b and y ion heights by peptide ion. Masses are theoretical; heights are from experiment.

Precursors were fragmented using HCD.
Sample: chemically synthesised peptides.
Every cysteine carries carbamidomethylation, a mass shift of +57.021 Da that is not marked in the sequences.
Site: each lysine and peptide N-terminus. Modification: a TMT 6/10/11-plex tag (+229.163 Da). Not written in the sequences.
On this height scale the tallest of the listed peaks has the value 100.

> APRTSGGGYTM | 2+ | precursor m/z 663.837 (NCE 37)
150.058	68	y1
251.106	100	y2
301.207	79	b1
371.724	7	b5^2
398.260	1	b2
400.235	7	b6^2
414.169	3	y3
428.746	9	b7^2
457.256	49	b8^2
538.788	76	b9^2
589.312	76	b10^2
672.266	1	y7
742.441	3	b5
799.462	4	b6
856.484	9	b7
913.505	43	b8
929.415	3	y9
1026.467	87	y10
1076.569	26	b9
1177.616	5	b10

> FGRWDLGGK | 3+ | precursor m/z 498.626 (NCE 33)
295.684	10	b3^2
376.276	7	y1
377.239	1	b1
388.724	1	b4^2
433.297	11	y2
446.237	100	b5^2
490.319	45	y3
502.779	6	b6^2
531.290	3	b7^2
559.319	4	y8^2
559.801	3	b8^2
603.403	44	y4
718.430	6	y5
891.467	3	b5
904.509	5	y6

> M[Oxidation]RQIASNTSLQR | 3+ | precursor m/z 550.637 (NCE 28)
175.119	100	y1
267.157	15	b2^2
303.178	9	y2
331.186	9	b3^2
359.696	3	y6^2
387.728	6	b4^2
416.262	15	y3
423.247	6	b5^2
466.763	9	b6^2
503.294	32	y4
523.784	12	b7^2
533.307	12	b2
574.308	18	b8^2
604.341	38	y5
617.824	35	b9^2
637.352	47	y11^2
674.366	21	b10^2
718.384	38	y6
738.396	29	b11^2
805.416	74	y7
876.453	53	y8
989.537	18	y9
1117.596	15	y10

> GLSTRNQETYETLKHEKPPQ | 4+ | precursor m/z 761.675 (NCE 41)
147.076	14	y1
244.129	69	y2
287.192	8	b1
341.182	100	y3
372.732	5	b5^2
400.276	11	b2
429.753	3	b6^2
482.774	2	y6^2
487.308	21	b3
493.783	2	b7^2
558.304	8	b8^2
588.355	8	b4
608.828	4	b9^2
690.359	4	b10^2
694.053	7	b14^3
698.440	17	y4
739.739	4	b15^3
754.881	13	b11^2
782.753	6	b16^3
805.405	7	b12^2
827.482	5	y5
858.500	2	b6
861.947	4	b13^2
882.141	3	y18^3
964.541	9	y6
1040.576	5	b14^2
1109.105	2	b15^2
1115.601	3	b8
1173.626	5	b16^2
1508.754	4	b11

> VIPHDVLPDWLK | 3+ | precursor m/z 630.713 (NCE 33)
329.239	2	b1
338.721	10	b4^2
376.276	15	y1
395.737	3	y4^2
396.234	100	b5^2
442.323	15	b2
444.263	7	y5^2
445.768	39	b6^2
489.360	9	y2
500.805	1	y6^2
502.311	5	b7^2
539.375	2	b3
608.350	1	b9^2
675.439	16	y3
676.434	7	b4
790.466	7	y4
791.461	8	b5
887.519	40	y5
890.530	4	b6
1000.603	4	y6
1003.614	4	b7
1099.671	1	y7

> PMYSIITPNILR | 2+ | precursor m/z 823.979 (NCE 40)
175.119	100	y1
288.203	8	y2
401.287	7	y3
458.263	24	b2
595.351	11	y10^2
612.383	14	y5
621.327	17	b3
708.359	35	b4
713.430	7	y6
821.443	32	b5
826.515	8	y7
934.527	17	b6
939.599	4	y8
1026.631	7	y9
1035.575	13	b7
1189.694	6	y10

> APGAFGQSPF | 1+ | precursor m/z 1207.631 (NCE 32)
263.139	26	y2
301.207	100	b1
350.171	11	y3
398.260	7	b2
455.282	19	b3
478.230	1	y4
526.319	59	b4
673.387	40	b5
682.320	4	y6
730.409	27	b6
858.467	59	b7
907.431	50	y9
945.499	45	b8
1042.552	1	b9